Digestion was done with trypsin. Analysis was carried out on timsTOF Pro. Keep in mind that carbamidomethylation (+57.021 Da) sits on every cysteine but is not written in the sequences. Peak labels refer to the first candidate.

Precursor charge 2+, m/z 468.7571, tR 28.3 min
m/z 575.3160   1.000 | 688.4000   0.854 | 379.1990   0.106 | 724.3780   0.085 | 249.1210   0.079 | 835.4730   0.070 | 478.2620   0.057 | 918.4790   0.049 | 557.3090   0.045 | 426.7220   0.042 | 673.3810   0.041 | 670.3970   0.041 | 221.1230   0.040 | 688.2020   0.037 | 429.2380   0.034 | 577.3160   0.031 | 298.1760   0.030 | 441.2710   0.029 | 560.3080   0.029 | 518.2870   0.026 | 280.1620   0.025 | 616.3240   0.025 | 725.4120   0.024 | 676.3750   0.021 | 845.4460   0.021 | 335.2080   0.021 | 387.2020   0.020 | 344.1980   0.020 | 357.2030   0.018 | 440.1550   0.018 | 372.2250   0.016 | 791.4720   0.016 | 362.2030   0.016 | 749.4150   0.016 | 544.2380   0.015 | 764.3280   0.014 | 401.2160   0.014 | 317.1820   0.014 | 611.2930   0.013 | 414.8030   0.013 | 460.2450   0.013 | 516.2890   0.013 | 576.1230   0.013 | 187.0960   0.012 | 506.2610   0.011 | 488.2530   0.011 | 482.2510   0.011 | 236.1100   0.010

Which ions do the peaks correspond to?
[(379.1990, "y3"), (478.2620, "y4"), (575.3160, "y5"), (688.4000, "y6"), (835.4730, "y7"), (249.1210, "b2"), (362.2030, "b3"), (557.3090, "y5-H2O"), (670.3970, "y6-H2O"), (344.1980, "b3-H2O"), (221.1230, "a2"), (460.2450, "parent-NH3²⁺"), (280.1620, "internal-PVT-H2O"), (298.1760, "internal-PVT")]

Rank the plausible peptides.
TFLPVTMK (very high)

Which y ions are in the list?
y3, y4, y5, y6 and y7.

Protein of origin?
MICOS complex subunit (PDIGIT_LOCUS11979, A0A9W4ULH5), residues 177 to 184.

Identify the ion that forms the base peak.
The ion y5 accounts for m/z 575.3160: the last 5 residues (PVTMK), charge 1+.